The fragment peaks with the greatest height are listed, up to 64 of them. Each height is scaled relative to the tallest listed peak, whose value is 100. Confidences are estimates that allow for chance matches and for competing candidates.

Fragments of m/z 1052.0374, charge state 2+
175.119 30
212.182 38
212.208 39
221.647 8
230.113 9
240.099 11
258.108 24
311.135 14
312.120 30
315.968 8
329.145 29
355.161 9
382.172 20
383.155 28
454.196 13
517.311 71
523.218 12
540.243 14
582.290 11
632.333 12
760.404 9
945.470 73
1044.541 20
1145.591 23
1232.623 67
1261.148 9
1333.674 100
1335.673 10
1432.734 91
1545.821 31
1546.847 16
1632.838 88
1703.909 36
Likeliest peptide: QEAAASLVTSTVGQQN(+0.98)GSVVR
Confidence: very high
Not ruled out: none found
Mods: deamidation on N16
Molecular formula: C86H147N27O34
Calculated mass: 2102.0604 Da
Precursor error: -0.1 ppm
Explained intensity: 84%
Protein: Host cell factor 1 (HCFC1, P51610)
Residues: 1053-1073
Protein's organism: Homo sapiens
Measured neutral mass: 2102.060 Da
Fragment matches:
y13: 1333.674
y14: 1432.734
y16: 1632.838
y9: 945.470
y5: 517.311
y12: 1232.623
y17: 1703.909
y15: 1545.821
b3-NH3: 312.120
y1: 175.119
b3: 329.145
b4-NH3: 383.155
b2: 258.108
y11: 1145.591
y10: 1044.541
b4-H2O: 382.172
b3-H2O: 311.135
b6-H2O: 540.243
b5-NH3: 454.196
y6: 632.333
b2-H2O: 240.099
a2: 230.113
y7: 760.404

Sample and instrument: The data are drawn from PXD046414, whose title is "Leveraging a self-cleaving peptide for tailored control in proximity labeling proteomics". Sample organism: Homo sapiens. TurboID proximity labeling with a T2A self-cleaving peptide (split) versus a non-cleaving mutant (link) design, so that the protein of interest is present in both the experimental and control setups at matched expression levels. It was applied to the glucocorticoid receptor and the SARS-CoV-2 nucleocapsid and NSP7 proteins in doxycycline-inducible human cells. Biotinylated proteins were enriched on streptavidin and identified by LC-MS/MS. Recorded for this sample: material: cells; extract: streptavidin pull-down of biotinylated proteins. The protease used was trypsin. Data were collected on Q Exactive HF. The software merged each recognised isotope cluster into one peak at charge 1.